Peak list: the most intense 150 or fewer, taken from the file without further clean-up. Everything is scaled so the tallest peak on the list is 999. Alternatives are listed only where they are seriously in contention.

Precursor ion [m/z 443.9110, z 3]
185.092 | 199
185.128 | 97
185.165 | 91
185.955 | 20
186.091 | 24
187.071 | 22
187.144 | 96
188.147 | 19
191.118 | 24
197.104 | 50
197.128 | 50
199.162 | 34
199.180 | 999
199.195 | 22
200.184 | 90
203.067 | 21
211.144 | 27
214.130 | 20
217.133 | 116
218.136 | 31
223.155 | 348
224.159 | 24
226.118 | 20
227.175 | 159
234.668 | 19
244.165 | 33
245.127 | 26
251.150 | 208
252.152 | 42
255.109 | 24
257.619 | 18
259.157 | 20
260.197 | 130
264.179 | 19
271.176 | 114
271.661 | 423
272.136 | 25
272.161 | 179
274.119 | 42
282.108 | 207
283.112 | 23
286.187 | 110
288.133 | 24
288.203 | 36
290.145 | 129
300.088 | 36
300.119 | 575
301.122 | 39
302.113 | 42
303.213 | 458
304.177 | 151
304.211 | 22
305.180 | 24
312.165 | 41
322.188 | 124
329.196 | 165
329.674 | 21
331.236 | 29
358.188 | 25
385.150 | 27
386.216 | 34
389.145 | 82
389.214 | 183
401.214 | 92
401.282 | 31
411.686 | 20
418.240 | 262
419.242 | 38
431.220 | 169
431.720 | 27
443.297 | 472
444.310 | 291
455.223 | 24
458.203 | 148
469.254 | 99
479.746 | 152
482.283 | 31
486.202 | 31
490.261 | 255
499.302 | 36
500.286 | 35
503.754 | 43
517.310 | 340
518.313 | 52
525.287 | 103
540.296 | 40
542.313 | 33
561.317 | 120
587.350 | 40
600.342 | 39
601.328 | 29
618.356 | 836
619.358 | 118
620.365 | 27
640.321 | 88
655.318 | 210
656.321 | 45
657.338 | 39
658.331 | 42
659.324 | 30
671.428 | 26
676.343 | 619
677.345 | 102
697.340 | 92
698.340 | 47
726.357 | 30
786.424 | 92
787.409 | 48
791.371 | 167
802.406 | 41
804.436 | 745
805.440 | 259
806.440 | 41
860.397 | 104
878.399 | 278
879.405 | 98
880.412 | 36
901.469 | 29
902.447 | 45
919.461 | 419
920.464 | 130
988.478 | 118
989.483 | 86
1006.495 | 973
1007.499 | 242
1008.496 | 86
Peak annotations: 199.18: a_2, 1006.50: y_8, 618.36: y_5, 804.44: y_6, 300.12: int. PSD, 303.21: y_2, 919.46: y_7, 517.31: y_4, 418.24: y_3, 805.44: y_6 13C, 1007.50: y_8 13C, 282.11: int. PSD-18, 185.09: int. PS, 227.18: b_2, 920.46: y_7 13C, 619.36: y_5 13C, 988.48: y_8-18, 286.19: y_2-17, 401.21: y_3-17, 786.42: y_6-18, 200.18: a_2 13C, 989.48: y_8-18 13C, 1008.50: y_8 13C2, 389.15: int. SDW, 518.31: y_4 13C, 787.41: y_6-17, 503.75: y_8^2, 274.12: int. DW-28, 302.11: int. DW, 806.44: y_6 13C2, 301.12: int. PSD 13C, 600.34: y_5-18, 419.24: y_3 13C, 499.30: y_4-18, 500.29: y_4-17, 601.33: y_5-17, 211.14: int. LP, 620.37: y_5 13C2, 272.14: int. DR, 288.13: int. WT, 283.11: int. PSD-18 13C, 203.07: int. SD, 259.16: y_4^2
Proposed sequence: LLPSDWTVDRK (near certain, 99%)
Elemental formula: C60H96N16O18
Precursor error: +1.7 ppm
Intensity explained: 52%
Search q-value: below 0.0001
Neutral mass: 1328.711 Da

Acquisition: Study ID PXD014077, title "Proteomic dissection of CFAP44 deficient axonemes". Material from Leishmania mexicana MHOM/GT/2001/U1103 was analysed. The sample: strain: MHOM/GT/2001/U1103 Cas9 T7; material: flagellar skeletons (axonemes) of promastigotes; genotype: parental (Cas9 T7); extract: detergent- and salt-insoluble flagellar skeleton fraction. Proteins were digested with trypsin. Mass spectrometer Q Exactive, fragmentation HCD.